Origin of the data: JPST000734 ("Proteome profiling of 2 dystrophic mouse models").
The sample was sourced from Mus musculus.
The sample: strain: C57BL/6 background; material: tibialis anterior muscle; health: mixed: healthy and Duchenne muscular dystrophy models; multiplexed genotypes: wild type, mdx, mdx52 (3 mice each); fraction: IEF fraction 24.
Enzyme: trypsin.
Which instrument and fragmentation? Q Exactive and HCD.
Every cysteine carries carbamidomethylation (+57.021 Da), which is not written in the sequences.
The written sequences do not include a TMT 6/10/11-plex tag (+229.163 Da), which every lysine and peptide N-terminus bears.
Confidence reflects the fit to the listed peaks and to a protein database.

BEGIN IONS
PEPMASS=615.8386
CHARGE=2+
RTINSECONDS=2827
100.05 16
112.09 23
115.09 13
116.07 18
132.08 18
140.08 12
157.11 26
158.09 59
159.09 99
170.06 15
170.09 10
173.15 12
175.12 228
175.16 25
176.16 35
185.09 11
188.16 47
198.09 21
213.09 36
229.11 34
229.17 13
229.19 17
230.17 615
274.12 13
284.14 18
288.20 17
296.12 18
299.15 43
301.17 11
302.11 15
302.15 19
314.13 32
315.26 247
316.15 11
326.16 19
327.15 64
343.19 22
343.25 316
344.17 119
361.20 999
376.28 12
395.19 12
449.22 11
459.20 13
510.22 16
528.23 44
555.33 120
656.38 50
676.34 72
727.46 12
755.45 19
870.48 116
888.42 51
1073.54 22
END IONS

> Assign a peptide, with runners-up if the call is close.
LPDTVDWR, very strong, 99%

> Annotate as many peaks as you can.
y2 = 361.20 | whole tag = 230.17 | b1 = 343.25 | a1 = 315.26 | y1 = 175.12 | b3 = 555.33 | y2-NH3 = 344.17 | b6 = 870.48 | W immonium = 159.09 | y5 = 676.34 | y1-NH3 = 158.09 | y7 = 888.42 | b4 = 656.38 | internal-PDTVD = 528.23 | internal-PD = 213.09 | internal-PDT = 314.13 | y1-H2O = 157.11 | R-NH3 immonium = 112.09 | y2-H2O = 343.19 | b5 = 755.45 | internal-PDT-H2O = 296.12 | internal-DW = 302.11 | internal-DW-CO = 274.12 | y3-NH3 = 459.20 | a5 = 727.46 | internal-PD-CO = 185.09 | internal-DTV = 316.15

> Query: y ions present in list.
y1, y2, y5 and y7.

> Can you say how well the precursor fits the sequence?
A theoretical m/z of 615.8376 puts the error at +1.6 ppm.

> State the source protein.
Cathepsin S (Ctss, O70370), residues 123 to 130.

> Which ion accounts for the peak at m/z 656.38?
The m/z 656.38 peak is b4, meaning the first 4 residues (LPDT), charge 1+.